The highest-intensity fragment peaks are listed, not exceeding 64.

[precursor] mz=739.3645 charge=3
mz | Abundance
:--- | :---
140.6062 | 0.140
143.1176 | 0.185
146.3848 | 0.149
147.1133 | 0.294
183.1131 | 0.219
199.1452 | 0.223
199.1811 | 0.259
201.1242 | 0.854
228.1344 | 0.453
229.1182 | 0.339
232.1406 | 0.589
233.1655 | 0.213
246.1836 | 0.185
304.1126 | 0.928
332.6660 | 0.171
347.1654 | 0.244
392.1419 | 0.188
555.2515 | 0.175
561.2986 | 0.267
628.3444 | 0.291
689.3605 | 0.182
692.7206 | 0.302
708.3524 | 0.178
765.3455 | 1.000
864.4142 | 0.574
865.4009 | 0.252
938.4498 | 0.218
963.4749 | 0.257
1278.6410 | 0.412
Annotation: 147.11 y(1) +K, 246.18 y(2) +V, 765.35 y(7), 864.41 y(8) +V, 963.47 y(9) +V, 1278.64 y(12) +PFA, 228.13 b(2) +IN, 938.45 b(9)
Peptide call: INASMNGHLPFAVVGSMDEVK
Confidence: 90%
Molecular formula: C96H154N26O30S2; Monoisotopic mass: 2215.0766 Da; Share of listed intensity explained: 35%; Cleavages seen: 7 of 20; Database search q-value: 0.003; Protein: Septin-10 (SEPTIN10, Q2KJB1)

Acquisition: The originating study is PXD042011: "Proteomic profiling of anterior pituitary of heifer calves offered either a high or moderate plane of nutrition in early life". Taxon: Bos taurus. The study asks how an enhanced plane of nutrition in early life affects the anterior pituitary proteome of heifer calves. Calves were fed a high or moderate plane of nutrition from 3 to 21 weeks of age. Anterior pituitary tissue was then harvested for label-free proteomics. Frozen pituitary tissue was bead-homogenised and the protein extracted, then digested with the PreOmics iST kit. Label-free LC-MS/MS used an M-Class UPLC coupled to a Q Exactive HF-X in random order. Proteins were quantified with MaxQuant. The sample: material: anterior pituitary; time: 21 weeks of age. Digested with trypsin. The data were collected using HCD fragmentation.